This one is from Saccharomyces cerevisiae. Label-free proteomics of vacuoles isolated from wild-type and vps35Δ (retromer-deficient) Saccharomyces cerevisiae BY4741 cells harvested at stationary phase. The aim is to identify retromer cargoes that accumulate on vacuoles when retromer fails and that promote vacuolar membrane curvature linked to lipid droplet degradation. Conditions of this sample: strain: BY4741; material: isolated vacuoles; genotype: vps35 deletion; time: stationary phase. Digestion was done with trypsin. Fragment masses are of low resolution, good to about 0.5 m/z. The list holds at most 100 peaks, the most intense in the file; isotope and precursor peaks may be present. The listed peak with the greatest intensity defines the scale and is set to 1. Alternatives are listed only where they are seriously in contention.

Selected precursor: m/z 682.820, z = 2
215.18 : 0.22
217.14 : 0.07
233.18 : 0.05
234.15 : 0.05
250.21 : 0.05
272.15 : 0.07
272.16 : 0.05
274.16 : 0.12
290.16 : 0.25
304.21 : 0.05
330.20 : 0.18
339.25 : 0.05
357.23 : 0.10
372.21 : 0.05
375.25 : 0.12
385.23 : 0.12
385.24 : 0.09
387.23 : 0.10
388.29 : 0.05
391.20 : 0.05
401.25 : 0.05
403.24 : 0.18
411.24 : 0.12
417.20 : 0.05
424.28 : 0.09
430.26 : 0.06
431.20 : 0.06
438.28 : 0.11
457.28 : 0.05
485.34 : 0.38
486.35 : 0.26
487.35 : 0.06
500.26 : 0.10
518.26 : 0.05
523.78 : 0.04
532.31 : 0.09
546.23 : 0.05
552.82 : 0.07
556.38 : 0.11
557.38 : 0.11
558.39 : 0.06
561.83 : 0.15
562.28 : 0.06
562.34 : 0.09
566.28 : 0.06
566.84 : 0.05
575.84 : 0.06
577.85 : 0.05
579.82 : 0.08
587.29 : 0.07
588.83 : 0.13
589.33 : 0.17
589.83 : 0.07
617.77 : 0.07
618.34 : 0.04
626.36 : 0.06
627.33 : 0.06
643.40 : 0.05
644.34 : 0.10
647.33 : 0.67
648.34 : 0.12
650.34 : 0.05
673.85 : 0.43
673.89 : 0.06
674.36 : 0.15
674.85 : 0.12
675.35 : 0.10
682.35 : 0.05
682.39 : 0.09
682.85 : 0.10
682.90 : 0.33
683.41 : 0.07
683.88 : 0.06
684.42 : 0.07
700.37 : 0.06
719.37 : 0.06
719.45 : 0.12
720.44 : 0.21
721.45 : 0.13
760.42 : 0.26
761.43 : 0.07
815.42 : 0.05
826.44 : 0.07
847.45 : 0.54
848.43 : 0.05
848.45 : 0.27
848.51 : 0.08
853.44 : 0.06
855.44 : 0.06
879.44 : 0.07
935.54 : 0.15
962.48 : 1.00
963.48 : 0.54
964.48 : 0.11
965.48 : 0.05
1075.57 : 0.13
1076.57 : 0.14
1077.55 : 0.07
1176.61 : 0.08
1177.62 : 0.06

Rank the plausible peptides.
GMTIDSLDDLER (0.99)

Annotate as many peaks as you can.
y2 304.21 | y3 417.20 | y4 532.31 | y5 647.33 | y6 760.42 | y7 847.45 | y7++ 424.28 | y8 962.48 | y9 1075.57 | y10 1176.61 | y10++ 588.83 | b3 290.16 | b4 403.24 | b5 518.26 | b3-H2O 272.15 | b4-H2O 385.23 | b5-H2O 500.26 | b6-H2O 587.29 | b7-H2O 700.37 | b8-H2O 815.42 | a4 375.25 | precursor-H2O++ 673.85 | y5 iso1 648.34 | y6 iso1 761.43 | y7 iso1 848.43 | y8 iso1 963.48 | y10 iso1 1177.62

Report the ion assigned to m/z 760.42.
The peak at m/z 760.42 belongs to y6, i.e. the last 6 residues (LDDLER), charge 1+.

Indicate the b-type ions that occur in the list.
b3, b4 and b5.

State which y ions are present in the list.
y2, y3, y4, y5, y6, y7, y8, y9 and y10.

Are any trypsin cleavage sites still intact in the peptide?
No, none.